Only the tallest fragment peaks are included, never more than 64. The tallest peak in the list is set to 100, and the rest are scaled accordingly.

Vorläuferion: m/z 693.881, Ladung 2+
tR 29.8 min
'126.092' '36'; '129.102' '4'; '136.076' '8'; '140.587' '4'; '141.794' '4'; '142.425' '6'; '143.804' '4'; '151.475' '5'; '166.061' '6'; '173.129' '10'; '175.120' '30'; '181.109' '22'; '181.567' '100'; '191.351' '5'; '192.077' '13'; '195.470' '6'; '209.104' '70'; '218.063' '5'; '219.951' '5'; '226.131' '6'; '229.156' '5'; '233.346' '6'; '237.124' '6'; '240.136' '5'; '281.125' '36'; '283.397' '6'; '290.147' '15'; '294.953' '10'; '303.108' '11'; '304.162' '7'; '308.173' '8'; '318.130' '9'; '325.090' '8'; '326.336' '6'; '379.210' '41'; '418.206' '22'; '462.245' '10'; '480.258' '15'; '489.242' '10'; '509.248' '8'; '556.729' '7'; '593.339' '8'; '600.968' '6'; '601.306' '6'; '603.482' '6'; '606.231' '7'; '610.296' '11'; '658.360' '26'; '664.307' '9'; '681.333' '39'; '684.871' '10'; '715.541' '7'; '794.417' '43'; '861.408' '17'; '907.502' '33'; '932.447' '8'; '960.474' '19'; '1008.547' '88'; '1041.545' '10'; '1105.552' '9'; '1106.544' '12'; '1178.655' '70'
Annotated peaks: 175.120 y1 +R, 509.248 y5, 610.296 y6 +T, 681.333 y7 +A, 794.417 y8 +I, 907.502 y9 +I, 1008.547 y10 +T, 1178.655 y11 +K[Acetyl], 658.360 y12(2+) +H, 209.104 b2 +AH, 379.210 b3 +K[Acetyl], 480.258 b4 +T, 593.339 b5 +I, 664.307 y7-17, 462.245 b4-18, 181.109 a2, 684.871 p-18(2+), 308.173 int(HK[Acetyl]), 126.092 imm K(ac)-17, 136.076 imm Y
Ranking:
1) AHK[Acetyl]TIIATGGYGR (confidence 99%)
PTMs: acetylation on K3 | Chemical formula: C61H99N19O18 | Calculated mass: 1385.7415 Da | Matched intensity: 56% | Backbone bonds with an ion: 9 of 12 | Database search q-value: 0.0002

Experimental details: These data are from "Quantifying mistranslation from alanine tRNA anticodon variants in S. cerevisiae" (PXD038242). Taxonomy: Saccharomyces cerevisiae. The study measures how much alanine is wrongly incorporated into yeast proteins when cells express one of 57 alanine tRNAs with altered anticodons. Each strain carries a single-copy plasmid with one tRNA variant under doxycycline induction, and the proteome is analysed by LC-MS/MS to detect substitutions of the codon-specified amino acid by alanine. Sample details: material: cells; medium: medium lacking leucine and uracil. The peptides result from digestion with trypsin. Instrument and fragmentation method: Orbitrap Eclipse, HCD.